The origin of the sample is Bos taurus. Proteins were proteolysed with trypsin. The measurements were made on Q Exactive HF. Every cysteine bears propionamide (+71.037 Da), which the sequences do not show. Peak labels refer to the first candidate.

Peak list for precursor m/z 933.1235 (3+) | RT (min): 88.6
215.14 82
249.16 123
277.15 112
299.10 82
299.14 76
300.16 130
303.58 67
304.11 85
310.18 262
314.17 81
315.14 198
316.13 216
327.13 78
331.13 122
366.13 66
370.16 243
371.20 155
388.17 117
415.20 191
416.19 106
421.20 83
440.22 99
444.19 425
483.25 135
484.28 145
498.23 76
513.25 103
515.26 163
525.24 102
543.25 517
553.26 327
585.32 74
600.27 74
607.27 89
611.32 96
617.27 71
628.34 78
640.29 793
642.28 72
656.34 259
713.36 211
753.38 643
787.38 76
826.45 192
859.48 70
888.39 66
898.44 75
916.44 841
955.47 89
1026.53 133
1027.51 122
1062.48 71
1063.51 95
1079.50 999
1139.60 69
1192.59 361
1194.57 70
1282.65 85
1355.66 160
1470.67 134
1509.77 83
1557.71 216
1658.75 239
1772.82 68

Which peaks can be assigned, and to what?
310.18 y2 | 553.26 y4 | 640.29 y5 | 753.38 y6 | 916.44 y7 | 1079.50 y8 | 1192.59 y9 | 1355.66 y10 | 1470.67 y11 | 1557.71 y12 | 1658.75 y13 | 315.14 b3 | 444.19 b4 | 543.25 b5 | 656.34 b6 | 713.36 b7 | 826.45 b8 | 1026.53 b10 | 1139.60 b11 | 421.20 y3-H2O | 1062.48 y8-NH3 | 525.24 b5-H2O | 416.19 a4 | 628.34 a6 | 215.14 int. LT | 249.16 int. YL-CO | 277.15 int. YL | 299.14 int. YY-CO | 300.16 int. GIE | 304.11 int. TSD | 314.17 int. IEA | 316.13 int. WE | 327.13 int. YY | 331.13 int. SNE | 366.13 int. SDY | 415.20 int. WEV | 440.22 int. YLY

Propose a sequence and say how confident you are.
GAWEVIGIEALTSDYLYYISNEYK (99%)

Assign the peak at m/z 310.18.
m/z 310.18, ion y2, the last 2 residues (YK), charge 1+.

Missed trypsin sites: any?
No.

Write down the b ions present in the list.
b3, b4, b5, b6, b7, b8, b10 and b11.